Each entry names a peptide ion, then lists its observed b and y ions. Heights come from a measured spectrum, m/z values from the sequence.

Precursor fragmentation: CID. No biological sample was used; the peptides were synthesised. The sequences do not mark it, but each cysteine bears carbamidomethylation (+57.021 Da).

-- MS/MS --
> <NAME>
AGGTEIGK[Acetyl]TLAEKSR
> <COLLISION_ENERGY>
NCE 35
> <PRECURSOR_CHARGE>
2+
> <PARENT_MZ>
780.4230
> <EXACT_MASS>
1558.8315
Product m/z, I(rel), annotation
262.151, 5, y2+
287.135, 2, b4+
390.246, 12, y3+
416.178, 6, b5+
429.222, 2, b9++
485.764, 1, b10++
487.785, 4, y8++
516.296, 4, y9++
519.289, 10, y4+
521.282, 2, b11++
529.262, 7, b6+
572.838, 18, y10++
585.804, 2, b12++
586.283, 2, b7+
590.326, 24, y5+
637.359, 6, y11++
649.851, 16, b13++
687.883, 8, y12++
703.410, 14, y6+
716.394, 20, y13++
744.904, 7, y14++
756.389, 7, b8+
804.457, 36, y7+
857.436, 2, b9+
970.520, 3, b10+
974.563, 13, y8+
1031.584, 100, y9+
1041.557, 4, b11+
1144.668, 25, y10+
1170.600, 5, b12+
1273.711, 6, y11+
1298.695, 3, b13+
1385.727, 3, b14+

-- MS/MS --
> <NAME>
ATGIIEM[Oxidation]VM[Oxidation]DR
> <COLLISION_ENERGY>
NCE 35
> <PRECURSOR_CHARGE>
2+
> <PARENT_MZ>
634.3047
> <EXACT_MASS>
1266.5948
Product m/z, I(rel), annotation
230.114, 14, b3+
290.146, 6, y2+
342.146, 2, y5++
343.198, 22, b4+
406.667, 2, y6++
437.181, 17, y3+
456.282, 15, b5+
463.210, 12, y7++
519.752, 8, y8++
536.250, 20, y4+
548.262, 38, y9++
585.324, 100, b6+
598.786, 11, y10++
683.285, 21, y5+
732.360, 6, b7+
812.328, 61, y6+
831.428, 5, b8+
925.412, 84, y7+
978.463, 5, b9+
1038.496, 4, y8+
1093.490, 5, b10+
1095.517, 7, y9+

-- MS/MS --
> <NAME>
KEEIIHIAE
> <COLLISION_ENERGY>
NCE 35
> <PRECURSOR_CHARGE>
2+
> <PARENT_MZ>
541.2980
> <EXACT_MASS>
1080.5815
Product m/z, I(rel), annotation
219.098, 14, y2+
258.145, 5, b2+
332.182, 6, y3+
375.711, 73, b6++
387.187, 2, b3+
412.729, 6, y7++
432.253, 60, b7++
467.771, 100, b8++
469.241, 29, y4+
477.251, 8, y8++
500.271, 8, b4+
582.325, 11, y5+
613.356, 28, b5+
695.409, 5, y6+
750.414, 56, b6+
824.451, 12, y7+
863.499, 35, b7+
934.536, 6, b8+
953.494, 25, y8+